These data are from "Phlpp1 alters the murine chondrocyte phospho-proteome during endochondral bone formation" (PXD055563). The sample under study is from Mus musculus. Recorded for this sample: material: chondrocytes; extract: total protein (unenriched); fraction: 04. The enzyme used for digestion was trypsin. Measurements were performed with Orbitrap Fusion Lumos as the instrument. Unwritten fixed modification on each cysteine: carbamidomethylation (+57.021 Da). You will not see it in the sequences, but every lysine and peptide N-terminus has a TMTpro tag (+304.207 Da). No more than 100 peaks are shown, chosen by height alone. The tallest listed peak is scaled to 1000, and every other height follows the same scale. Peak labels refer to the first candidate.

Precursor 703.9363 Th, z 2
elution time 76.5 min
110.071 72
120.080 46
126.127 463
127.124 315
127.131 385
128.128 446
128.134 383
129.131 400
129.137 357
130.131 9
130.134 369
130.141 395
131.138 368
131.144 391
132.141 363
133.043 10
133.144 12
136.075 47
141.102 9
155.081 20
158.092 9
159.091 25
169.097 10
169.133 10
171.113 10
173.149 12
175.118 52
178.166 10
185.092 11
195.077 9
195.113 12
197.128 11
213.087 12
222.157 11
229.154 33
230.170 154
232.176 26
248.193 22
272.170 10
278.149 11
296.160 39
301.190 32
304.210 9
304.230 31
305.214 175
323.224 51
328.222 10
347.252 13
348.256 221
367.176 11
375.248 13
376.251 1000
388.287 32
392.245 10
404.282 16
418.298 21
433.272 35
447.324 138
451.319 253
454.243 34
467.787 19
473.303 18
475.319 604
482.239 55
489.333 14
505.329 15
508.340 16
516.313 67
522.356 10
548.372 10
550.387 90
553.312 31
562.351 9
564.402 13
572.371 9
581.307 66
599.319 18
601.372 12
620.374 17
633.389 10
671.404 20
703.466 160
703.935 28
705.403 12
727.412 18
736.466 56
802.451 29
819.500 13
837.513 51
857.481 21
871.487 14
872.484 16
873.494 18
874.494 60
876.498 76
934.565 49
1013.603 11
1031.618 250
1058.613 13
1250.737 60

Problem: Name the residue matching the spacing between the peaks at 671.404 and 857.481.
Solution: The residue matching the gap of 186.077 is tryptophan (W), residue mass 186.079.

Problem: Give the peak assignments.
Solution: 126.127 tag reporter; 127.124 tag reporter; 127.131 tag reporter; 128.128 tag reporter; 128.134 tag reporter; 129.131 tag reporter; 129.137 tag reporter; 130.131 tag reporter; 130.134 tag reporter; 130.141 tag reporter; 131.138 tag reporter; 131.144 tag reporter; 132.141 tag reporter; 133.144 tag reporter; 159.091 W immonium; 195.113 int(PP); 278.149 int(PPT-H2O); 296.160 int(PPT); 305.214 intact tag; 348.256 a1; 376.251 b1; 451.319 y1; 467.787 y5^2; 473.303 b2; 482.239 int(PPTW); 516.313 y6^2; 550.387 y2; 581.307 int(PPTWV); 671.404 b4; 703.935 precursor^2; 736.466 y3; 819.500 y4-H2O; 837.513 y4; 857.481 b5; 934.565 y5; 1013.603 y6-H2O; 1031.618 y6

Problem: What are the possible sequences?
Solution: APPTWVK 0.99

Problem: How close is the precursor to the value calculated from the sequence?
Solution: Calc. m/z 703.9362, error +0.1 ppm.

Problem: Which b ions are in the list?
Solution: b1, b2, b4 and b5.